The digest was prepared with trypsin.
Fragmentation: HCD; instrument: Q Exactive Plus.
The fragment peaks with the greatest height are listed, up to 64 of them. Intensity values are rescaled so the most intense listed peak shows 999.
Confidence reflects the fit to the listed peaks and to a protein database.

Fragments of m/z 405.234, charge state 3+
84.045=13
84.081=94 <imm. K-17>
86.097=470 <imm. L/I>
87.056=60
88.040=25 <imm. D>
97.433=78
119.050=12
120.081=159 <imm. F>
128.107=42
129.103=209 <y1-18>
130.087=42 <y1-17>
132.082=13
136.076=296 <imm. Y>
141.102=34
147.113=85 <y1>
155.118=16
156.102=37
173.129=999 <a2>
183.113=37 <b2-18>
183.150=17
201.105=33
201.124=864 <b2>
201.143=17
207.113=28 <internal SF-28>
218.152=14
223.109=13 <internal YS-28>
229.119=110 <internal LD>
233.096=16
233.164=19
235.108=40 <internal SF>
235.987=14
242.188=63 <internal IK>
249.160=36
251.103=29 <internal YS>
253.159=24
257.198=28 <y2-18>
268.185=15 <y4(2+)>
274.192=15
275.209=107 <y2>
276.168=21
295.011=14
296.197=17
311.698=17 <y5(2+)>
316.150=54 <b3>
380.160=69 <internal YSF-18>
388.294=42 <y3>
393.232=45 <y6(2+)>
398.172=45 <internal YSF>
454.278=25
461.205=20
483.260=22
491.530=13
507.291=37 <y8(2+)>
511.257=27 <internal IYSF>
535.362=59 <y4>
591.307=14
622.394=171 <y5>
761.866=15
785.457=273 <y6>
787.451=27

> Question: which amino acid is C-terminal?
That is lysine (K).

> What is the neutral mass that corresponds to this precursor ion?
Subtract 1.00728 from the m/z and multiply the result by 3: 1212.680 Da.

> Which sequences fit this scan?
SLDIYSFIKK
How sure: 99%

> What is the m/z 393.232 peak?
The ion at m/z 393.232 is y6(2+), corresponding to the last 6 residues (YSFIKK), charge 2+.

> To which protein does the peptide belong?
Translation initiation factor eIF2B subunit gamma (Eif2b3, B1AUN2), residues 260 to 269.

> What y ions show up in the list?
y1, y2, y3, y4, y5, y6 and y8.